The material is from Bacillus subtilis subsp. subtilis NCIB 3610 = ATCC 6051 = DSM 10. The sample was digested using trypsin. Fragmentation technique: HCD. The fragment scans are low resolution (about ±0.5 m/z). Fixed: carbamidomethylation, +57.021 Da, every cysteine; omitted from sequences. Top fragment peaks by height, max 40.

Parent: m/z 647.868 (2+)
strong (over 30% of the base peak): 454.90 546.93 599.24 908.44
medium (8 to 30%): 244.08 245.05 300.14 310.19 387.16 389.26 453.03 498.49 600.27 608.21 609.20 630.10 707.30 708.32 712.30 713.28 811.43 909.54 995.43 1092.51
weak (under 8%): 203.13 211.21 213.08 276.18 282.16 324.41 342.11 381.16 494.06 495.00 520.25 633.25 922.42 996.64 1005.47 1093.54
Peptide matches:
- SDPSPVLPILEK, high
Intensity explained: 73% | Cleavages seen: 8 of 11 | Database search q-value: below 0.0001 | Organism: Bacillus subtilis | Measured neutral mass: 1293.721 Da | Stretches of unproven order: S1-D2, P8-I9, E11-K12
What each peak is: 454.90 -> y8^2+, 908.44 -> y8, 599.24 -> y5, 546.93 -> y10^2+, 909.54 -> y8 iso1, 712.30 -> y6, 995.43 -> y9, 498.49 -> y9^2+, 389.26 -> y3, 300.14 -> b3, 600.27 -> y5 iso1, 811.43 -> y7, 387.16 -> b4, 713.28 -> y6 iso1, 1092.51 -> y10, 203.13 -> b2, 282.16 -> b3-18, 1093.54 -> y10 iso1, 276.18 -> y2